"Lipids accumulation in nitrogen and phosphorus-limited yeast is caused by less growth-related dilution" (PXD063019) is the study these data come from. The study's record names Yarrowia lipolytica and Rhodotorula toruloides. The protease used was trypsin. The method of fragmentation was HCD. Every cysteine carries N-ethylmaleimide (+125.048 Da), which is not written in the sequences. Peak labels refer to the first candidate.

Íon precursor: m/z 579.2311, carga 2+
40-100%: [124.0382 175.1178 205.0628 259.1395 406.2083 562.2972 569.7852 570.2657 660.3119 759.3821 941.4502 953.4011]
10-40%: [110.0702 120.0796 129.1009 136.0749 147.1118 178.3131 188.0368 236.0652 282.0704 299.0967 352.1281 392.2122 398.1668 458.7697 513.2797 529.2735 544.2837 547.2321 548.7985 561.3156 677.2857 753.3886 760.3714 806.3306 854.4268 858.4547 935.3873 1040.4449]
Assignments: y6 = 677.29, y7 = 806.33, y8 = 953.40, b2 = 205.06, b3 = 352.13, y8-18 = 935.39, precursor-64^2+ = 547.23, immonium H = 110.07, immonium F = 120.08
Top hit: GM[Oxidation]FETFDHSA
ID confidence: fair
Neutral mass: 1156.448 Da